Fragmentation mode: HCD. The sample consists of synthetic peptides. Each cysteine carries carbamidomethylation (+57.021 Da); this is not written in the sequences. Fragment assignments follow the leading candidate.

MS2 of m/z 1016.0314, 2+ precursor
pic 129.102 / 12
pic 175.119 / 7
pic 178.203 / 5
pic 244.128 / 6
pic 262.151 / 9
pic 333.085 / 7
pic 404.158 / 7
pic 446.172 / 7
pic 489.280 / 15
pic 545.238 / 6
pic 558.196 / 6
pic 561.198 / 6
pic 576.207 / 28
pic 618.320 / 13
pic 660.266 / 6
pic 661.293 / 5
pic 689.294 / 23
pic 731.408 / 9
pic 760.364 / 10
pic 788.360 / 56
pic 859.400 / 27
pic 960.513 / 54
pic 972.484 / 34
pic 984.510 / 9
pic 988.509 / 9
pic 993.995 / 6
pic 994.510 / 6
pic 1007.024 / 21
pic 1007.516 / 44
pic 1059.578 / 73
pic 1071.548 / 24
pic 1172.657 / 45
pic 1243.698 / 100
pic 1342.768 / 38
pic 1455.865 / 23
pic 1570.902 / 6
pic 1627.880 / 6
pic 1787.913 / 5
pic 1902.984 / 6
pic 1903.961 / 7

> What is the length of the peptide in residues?
It has 18 residues.

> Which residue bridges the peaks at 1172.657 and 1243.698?
Subtraction gives 71.041, which matches the residue mass of alanine (A) (71.037).

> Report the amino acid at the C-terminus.
R (arginine).

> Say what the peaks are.
175.119 -> y1 +R, 262.151 -> y2 +S, 489.280 -> y4 +QV, 618.320 -> y5 +E, 731.408 -> y6 +L, 960.513 -> y8 +TQ, 1059.578 -> y9 +V, 1172.657 -> y10 +I, 1243.698 -> y11 +A, 1342.768 -> y12 +V, 1455.865 -> y13 +L, 1570.902 -> y14 +D, 1627.880 -> y15 +G, 1787.913 -> y16 +C, 1902.984 -> y17 +D, 244.128 -> b2 +KD, 404.158 -> b3 +C, 576.207 -> b5 +GD, 689.294 -> b6 +L, 788.360 -> b7 +V, 859.400 -> b8 +A, 972.484 -> b9 +I, 1071.548 -> b10 +V, 558.196 -> b5-H2O, 661.293 -> a6, 760.364 -> a7, 1007.024 -> precursor-H2O²⁺, 1007.516 -> precursor-NH3²⁺, 333.085 -> int(DCG), 446.172 -> int(CGDL)

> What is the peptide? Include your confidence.
KDCGDLVAIVTQLEQVSR
Probability correct: 99%
Alternatives: none

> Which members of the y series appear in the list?
y1, y2, y4, y5, y6, y8, y9, y10, y11, y12, y13, y14, y15, y16 and y17.

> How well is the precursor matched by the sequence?
A theoretical m/z of 1016.0306 puts the error at +0.8 ppm.